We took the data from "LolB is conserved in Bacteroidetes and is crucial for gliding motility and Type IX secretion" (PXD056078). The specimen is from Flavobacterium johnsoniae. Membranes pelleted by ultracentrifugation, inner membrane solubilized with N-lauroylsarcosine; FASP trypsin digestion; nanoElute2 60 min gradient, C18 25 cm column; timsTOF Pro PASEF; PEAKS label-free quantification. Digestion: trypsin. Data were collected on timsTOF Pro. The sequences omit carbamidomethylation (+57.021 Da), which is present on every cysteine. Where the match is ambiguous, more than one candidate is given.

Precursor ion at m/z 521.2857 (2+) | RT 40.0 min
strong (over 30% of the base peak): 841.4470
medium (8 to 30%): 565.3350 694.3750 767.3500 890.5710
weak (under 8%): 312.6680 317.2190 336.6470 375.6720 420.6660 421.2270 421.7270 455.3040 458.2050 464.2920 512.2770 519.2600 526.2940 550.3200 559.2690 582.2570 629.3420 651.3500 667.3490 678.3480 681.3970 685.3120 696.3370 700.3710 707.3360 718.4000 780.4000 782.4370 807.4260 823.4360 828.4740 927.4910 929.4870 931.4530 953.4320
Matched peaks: 317.2190 is y3+ +GIK, 464.2920 is y4+ +F, 565.3350 is y5+ +T, 694.3750 is y6+ +E, 841.4470 is y7+ +F, 421.2270 is y7++, 823.4360 is y7-H2O+, 707.3360 is b6-H2O+, 512.2770 is prec-H2O++
Proposed peptides:
- TVFETFGIK (prob. 99%)
Modifications: none
Elemental formula: C50H76N10O14
Theoretical neutral mass: 1040.5542 Da
Precursor error: +2.5 ppm
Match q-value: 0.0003
Protein match: UDP-N-acetylenolpyruvoylglucosamine reductase (murB, A5FNG4)
Neutral mass: 1040.557 Da
Order taken from the database: T1-V2, G7-K9